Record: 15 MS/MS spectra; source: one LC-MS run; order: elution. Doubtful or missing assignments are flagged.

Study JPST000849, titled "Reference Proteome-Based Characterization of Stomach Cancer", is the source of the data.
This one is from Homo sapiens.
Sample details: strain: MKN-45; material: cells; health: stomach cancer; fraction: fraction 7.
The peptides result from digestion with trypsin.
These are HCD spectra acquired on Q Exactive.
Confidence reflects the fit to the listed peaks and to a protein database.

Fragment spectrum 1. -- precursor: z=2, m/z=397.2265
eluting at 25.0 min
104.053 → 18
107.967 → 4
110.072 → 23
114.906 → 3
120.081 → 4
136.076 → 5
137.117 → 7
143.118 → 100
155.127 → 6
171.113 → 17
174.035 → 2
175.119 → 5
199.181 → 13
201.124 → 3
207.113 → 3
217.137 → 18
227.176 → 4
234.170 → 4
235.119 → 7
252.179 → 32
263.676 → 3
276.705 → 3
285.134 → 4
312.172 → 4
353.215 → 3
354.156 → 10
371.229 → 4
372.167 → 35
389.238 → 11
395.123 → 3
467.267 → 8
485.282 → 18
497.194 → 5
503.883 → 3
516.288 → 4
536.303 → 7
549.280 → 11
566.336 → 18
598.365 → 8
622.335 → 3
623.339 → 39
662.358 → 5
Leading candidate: GLSFHPK[Label:13C(6)15N(2)] [99%]
Fragment assignments:
110.072,Imm-H
120.081,Imm-F
137.117,y1-H2O
143.118,a2
155.127,y1
171.113,b2
201.124,int. LS
234.170,y2-H2O
235.119,int. HP
252.179,y2
285.134,int. FH
312.172,y5++
354.156,int. SFH-H2O
371.229,y3-H2O
372.167,int. SFH
389.238,y3
536.303,y4
623.339,y5

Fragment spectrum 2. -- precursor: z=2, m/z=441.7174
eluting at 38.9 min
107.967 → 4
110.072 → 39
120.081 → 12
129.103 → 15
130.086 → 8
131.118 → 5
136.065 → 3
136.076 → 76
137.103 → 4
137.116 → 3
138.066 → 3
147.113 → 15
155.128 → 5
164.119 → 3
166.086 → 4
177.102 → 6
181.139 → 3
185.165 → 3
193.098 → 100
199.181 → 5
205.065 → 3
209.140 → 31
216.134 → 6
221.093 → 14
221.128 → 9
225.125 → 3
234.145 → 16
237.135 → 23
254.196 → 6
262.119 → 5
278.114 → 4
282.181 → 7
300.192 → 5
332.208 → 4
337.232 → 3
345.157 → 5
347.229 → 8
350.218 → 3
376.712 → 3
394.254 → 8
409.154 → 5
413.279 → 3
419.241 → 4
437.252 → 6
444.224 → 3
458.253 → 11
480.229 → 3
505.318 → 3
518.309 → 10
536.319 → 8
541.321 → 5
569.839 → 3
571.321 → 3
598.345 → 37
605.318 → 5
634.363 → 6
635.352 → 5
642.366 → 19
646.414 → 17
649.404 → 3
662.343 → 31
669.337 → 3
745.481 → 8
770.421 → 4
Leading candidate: GYGFGM[Oxidation]VK[Label:13C(6)15N(2)] [60%]
Fragment assignments:
120.081,Imm-F
136.076,Imm-Y
137.116,y1-H2O
155.128,y1
193.098,a2
221.093,b2
254.196,y2
262.119,int. GFG
278.114,b3
337.232,y3-CH4SO
394.254,y4-CH4SO
409.154,int. GFGM[Oxidation]
458.253,y4
541.321,y5-CH4SO
598.345,y6-CH4SO
605.318,y5
662.343,y6

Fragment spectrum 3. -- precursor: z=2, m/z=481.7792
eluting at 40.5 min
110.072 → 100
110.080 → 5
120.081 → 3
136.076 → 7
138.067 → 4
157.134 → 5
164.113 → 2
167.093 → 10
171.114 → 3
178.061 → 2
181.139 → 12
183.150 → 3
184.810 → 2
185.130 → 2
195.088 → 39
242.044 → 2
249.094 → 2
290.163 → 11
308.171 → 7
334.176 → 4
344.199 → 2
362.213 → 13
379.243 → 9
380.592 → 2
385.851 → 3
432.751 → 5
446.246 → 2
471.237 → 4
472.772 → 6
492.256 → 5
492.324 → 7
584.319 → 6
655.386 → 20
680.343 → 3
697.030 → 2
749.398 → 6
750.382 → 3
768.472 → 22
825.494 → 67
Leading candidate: HGLYLPTR[Label:13C(6)] [99%]
Fragment assignments:
110.072,Imm-H
136.076,Imm-Y
164.113,y1-NH3
167.093,a2
171.114,int. GL
181.139,y1
195.088,b2
290.163,b3-H2O
308.171,b3
334.176,int. GLY
362.213,y3-NH3
379.243,y3
471.237,b4
472.772,p-H2O++
492.324,y4
584.319,b5
655.386,y5
768.472,y6
825.494,y7

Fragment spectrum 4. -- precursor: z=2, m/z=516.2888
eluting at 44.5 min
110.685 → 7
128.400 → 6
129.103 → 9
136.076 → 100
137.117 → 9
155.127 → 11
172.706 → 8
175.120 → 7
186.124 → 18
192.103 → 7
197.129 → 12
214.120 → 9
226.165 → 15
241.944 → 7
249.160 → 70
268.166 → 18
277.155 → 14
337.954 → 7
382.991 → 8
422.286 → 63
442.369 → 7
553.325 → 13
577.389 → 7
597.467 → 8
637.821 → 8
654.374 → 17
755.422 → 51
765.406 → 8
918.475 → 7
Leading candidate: LYTTMPVAK[Label:13C(6)15N(2)] [99%]
Fragment assignments:
136.076,Imm-Y
137.117,y1-H2O
155.127,y1
197.129,int. PV
226.165,y2
249.160,a2
268.166,int. PVA
277.155,b2
422.286,y4
553.325,y5
654.374,y6
755.422,y7

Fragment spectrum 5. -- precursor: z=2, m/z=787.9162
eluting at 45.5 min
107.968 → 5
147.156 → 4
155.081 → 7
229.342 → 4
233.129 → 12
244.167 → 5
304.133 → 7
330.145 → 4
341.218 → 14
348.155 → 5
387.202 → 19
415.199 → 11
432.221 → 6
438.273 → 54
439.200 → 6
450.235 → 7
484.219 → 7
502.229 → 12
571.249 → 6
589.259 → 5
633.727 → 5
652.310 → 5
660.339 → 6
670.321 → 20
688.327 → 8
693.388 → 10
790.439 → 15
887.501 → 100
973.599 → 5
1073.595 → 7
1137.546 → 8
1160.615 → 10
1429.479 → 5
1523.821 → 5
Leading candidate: PGPYSSVPPPSAPPPK [99%]
Fragment assignments:
155.081,b2
244.167,y2
330.145,int. PYS-H2O
341.218,y3
348.155,int. PYS
387.202,a4
415.199,b4
438.273,y4
450.235,int. PPPSA
484.219,b5-H2O
502.229,b5
571.249,b6-H2O
589.259,b6
670.321,b7-H2O
688.327,b7
693.388,y7
790.439,y8
887.501,y9
1073.595,y11
1137.546,b12
1160.615,y12

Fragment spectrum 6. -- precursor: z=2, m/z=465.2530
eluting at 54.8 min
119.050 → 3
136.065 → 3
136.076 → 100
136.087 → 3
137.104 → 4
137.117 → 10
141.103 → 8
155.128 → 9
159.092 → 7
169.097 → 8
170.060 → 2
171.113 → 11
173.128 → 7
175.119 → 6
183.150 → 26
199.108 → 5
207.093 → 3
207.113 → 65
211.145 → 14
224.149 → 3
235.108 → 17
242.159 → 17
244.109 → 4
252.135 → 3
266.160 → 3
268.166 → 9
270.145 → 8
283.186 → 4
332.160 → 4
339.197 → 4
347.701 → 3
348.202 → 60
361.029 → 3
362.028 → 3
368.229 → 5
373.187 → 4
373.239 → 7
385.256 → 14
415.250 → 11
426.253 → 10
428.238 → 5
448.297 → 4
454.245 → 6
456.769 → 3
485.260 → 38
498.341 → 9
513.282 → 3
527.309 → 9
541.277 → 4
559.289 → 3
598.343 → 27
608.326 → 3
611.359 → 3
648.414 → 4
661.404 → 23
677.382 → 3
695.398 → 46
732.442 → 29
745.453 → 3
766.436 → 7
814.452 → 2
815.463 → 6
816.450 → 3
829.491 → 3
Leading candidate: YAPLGWSK[Label:13C(6)15N(2)] [99%]
Fragment assignments:
136.076,Imm-Y
137.117,y1-H2O
141.103,int. AP-CO
155.128,y1
159.092,Imm-W
169.097,int. AP
171.113,int. LG
183.150,int. PL-CO
207.113,a2
211.145,int. PL
224.149,y2-H2O
235.108,b2
242.159,y2
244.109,int. GW
268.166,int. PLG
332.160,b3
339.197,y6-H2O++
348.202,y6++
428.238,y3
454.245,int. PLGW
485.260,y4
541.277,int. PLGWS
598.343,y5
677.382,y6-H2O
695.398,y6
766.436,y7

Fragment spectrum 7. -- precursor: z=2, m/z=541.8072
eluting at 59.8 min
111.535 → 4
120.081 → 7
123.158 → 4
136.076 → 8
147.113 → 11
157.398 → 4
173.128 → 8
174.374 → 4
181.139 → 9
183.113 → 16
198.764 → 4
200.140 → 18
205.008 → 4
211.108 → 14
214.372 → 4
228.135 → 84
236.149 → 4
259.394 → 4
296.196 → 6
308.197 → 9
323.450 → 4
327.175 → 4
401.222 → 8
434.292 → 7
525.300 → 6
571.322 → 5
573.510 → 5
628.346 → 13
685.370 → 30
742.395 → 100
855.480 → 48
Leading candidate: LNIGGGGLGYR[Label:13C(6)] [99%]
Fragment assignments:
136.076,Imm-Y
181.139,y1
200.140,a2
211.108,b2-NH3
228.135,b2
327.175,y2-NH3
401.222,y3
571.322,y5
628.346,y6
685.370,y7
742.395,y8
855.480,y9

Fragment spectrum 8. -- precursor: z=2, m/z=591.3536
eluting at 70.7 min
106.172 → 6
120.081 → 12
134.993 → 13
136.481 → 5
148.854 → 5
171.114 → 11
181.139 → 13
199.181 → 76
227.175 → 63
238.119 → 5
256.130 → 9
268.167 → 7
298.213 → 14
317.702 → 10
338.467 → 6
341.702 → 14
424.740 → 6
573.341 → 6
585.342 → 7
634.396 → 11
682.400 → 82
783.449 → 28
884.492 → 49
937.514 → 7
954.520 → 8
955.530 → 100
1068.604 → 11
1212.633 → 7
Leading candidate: ILATTPSAVFR[Label:13C(6)] [99%]
Fragment assignments:
120.081,Imm-F
171.114,int. AV
181.139,y1
199.181,a2
227.175,b2
238.119,int. PSA-H2O
256.130,int. PSA
298.213,b3
341.702,y6++
585.342,y5
682.400,y6
783.449,y7
884.492,y8
937.514,y9-H2O
955.530,y9
1068.604,y10

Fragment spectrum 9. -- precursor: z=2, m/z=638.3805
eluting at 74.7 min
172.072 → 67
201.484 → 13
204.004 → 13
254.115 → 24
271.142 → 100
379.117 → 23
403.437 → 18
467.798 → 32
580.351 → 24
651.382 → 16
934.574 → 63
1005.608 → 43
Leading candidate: NGVAPGAQILSIK[Label:13C(6)15N(2)] [80%]
Fragment assignments:
172.072,b2
254.115,b3-NH3
271.142,b3
467.798,y9++
580.351,int. PGAQIL
934.574,y9
1005.608,y10

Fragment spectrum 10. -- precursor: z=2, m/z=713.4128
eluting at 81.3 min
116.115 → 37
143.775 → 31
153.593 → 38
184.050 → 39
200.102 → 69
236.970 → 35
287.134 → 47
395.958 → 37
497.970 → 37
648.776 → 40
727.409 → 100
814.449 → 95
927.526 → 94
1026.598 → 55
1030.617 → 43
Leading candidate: AQSLVISPPAPSPR[Label:13C(6)] [90%]
Fragment assignments:
200.102,b2
287.134,b3
727.409,y7
814.449,y8
927.526,y9
1026.598,y10

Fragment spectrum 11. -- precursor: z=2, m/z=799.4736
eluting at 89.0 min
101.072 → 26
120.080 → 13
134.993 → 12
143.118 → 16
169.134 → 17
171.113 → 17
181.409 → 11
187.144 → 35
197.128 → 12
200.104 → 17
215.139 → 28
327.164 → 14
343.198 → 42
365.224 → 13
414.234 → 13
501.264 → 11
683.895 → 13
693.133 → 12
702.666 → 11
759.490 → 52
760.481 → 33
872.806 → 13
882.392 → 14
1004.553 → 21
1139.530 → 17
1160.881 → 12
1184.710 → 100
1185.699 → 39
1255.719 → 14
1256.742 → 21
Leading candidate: TIQAPTQVPVVVSPR[Label:13C(6)] [85%]
Fragment assignments:
101.072,Imm-Q
187.144,a2
197.128,b2-H2O
200.104,int. QA
215.139,b2
327.164,int. PTQ
343.198,b3
365.224,y3
414.234,b4
683.895,y13-NH3++
759.490,y7
1184.710,y11

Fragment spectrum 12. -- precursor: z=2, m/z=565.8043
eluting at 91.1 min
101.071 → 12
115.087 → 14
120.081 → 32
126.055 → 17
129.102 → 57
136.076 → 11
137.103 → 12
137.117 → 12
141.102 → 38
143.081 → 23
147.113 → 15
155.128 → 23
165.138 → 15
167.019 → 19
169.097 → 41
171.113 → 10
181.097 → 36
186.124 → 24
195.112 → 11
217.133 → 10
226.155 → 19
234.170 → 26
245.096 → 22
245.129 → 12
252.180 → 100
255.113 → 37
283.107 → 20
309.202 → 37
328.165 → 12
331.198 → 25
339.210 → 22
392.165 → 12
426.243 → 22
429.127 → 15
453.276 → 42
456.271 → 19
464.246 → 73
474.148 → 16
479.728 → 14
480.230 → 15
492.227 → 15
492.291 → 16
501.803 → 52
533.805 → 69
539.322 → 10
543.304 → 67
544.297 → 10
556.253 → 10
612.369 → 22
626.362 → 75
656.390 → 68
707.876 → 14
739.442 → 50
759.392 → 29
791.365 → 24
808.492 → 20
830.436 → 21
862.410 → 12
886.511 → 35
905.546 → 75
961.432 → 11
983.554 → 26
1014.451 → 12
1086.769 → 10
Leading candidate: M[Oxidation]PFLSISSPK[Label:13C(6)15N(2)] [99%]
Fragment assignments:
120.081,Imm-F
137.117,y1-H2O
155.128,y1
181.097,b2-CH4SO
234.170,y2-H2O
245.096,b2
252.180,y2
328.165,b3-CH4SO
339.210,y3
392.165,b3
426.243,y4
492.291,y9++
533.805,p-CH4SO++
539.322,y5
626.362,y6
739.442,y7
886.511,y8
983.554,y9

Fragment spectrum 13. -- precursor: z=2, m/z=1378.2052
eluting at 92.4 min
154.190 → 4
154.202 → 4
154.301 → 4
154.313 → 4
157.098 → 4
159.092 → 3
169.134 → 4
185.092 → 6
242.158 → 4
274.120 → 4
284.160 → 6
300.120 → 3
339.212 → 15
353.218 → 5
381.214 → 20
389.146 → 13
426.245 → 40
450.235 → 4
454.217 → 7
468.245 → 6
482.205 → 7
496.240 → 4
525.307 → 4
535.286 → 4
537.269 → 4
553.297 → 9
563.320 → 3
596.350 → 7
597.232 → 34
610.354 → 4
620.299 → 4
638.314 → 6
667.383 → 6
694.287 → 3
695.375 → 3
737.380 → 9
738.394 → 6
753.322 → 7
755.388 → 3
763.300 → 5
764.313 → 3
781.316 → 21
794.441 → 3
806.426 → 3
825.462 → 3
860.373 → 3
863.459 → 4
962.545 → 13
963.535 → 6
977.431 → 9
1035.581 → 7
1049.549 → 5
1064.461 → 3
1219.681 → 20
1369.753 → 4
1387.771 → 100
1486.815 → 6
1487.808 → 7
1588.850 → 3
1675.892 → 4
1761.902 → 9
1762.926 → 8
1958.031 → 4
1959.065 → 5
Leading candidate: QPSWDPSPVSSTVPAPSPLSAAAVSPSK[Label:13C(6)15N(2)] [90%]
Fragment assignments:
157.098,int. PS-CO
159.092,Imm-W
185.092,int. PS
242.158,y2
274.120,int. SW
284.160,int. SPV
300.120,int. DPS
339.212,y3
381.214,int. PSPV
389.146,int. SWD
426.245,y4
450.235,int. PAPSP
468.245,int. PSPVS
482.205,b4-NH3
525.307,y5
553.297,int. PSPLSA
563.320,int. PAPSPL
596.350,y6
597.232,b5-NH3
667.383,y7
694.287,b6-NH3
781.316,b7-NH3
794.441,y17++
825.462,y9
977.431,b9-NH3
1035.581,y11
1064.461,b10-NH3
1219.681,y13
1369.753,y15-H2O
1387.771,y15
1486.815,y16
1487.808,y16 M+1
1958.031,y21

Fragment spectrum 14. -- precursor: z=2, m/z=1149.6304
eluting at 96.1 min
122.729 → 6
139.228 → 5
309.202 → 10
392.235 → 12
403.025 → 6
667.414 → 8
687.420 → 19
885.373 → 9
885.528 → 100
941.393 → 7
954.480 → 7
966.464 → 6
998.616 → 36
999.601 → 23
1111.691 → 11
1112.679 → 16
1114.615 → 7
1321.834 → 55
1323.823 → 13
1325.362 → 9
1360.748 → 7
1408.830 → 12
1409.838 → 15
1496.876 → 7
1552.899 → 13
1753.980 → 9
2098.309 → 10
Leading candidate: ASLDSAGGSGSSPILLPTPVVGGPR[Label:13C(6)] [90%]
Fragment assignments:
392.235,y4
687.420,y7
885.528,y9
998.616,y10
1111.691,y11
1321.834,y13
1552.899,y16
1753.980,y19

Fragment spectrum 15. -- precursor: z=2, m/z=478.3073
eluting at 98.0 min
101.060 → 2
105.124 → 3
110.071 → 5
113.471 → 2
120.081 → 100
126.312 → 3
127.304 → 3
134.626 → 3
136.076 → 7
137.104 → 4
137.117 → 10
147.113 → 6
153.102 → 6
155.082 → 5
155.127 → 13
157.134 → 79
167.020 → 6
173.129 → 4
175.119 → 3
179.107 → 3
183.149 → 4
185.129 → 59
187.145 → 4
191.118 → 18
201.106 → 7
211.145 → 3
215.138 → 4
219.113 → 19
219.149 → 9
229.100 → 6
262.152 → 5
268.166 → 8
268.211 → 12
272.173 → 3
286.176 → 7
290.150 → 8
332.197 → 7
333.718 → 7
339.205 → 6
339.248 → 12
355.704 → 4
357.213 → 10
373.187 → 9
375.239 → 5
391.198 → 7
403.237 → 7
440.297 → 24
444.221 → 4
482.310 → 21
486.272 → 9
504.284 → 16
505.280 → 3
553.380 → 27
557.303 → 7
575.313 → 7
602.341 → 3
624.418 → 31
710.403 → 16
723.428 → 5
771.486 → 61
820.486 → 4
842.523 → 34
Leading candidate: IAFAITAIK[Label:13C(6)15N(2)] [99%]
Fragment assignments:
120.081,Imm-F
137.117,y1-H2O
155.127,y1
157.134,a2
185.129,b2
187.145,int. IT-CO
191.118,int. AF-CO
215.138,int. IT
219.113,int. AF
268.166,int. AIT-H2O
268.211,y2
286.176,int. AIT
290.150,int. AFA
332.197,b3
339.248,y3
357.213,int. AITA
375.239,a4
403.237,b4
440.297,y4
553.380,y5
624.418,y6
771.486,y7
842.523,y8